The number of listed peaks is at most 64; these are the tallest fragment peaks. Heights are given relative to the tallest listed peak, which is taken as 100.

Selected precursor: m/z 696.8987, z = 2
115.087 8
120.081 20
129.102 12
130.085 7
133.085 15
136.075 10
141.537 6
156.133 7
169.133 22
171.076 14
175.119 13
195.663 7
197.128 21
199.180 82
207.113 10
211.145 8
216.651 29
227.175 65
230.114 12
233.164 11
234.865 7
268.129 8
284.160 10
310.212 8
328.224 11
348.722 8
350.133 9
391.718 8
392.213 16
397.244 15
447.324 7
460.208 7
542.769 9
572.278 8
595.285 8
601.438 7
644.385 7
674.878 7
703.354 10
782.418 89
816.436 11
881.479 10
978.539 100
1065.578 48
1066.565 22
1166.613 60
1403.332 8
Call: LLTSPVPLFYSR
Confidence in the match: 99%
Competing matches: none
Calculated monoisotopic mass: 1391.7813 Da
Share of listed intensity explained: 68%
Bond coverage: 7 of 11
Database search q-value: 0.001
Protein match: Bestrophin homolog (CAUS1442_LOCUS9373, A0A7R9ZPS3)
Peak identities:
175.119 y1
572.278 y4
782.418 y6
391.718 y6 2+
881.479 y7
978.539 y8
1065.578 y9
1166.613 y10
227.175 b2
328.224 b3
310.212 b3-H2O
397.244 b4-H2O
199.180 a2
169.133 int PV-CO
197.128 int PV
211.145 int PL
284.160 int SPV
120.081 F immonium
136.075 Y immonium

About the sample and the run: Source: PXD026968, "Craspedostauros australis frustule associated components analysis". The sample analysed here came from Craspedostauros australis. The sample: material: frustule (cell wall) extract. The peptides result from digestion with trypsin. Acquisition instrument: Q Exactive HF.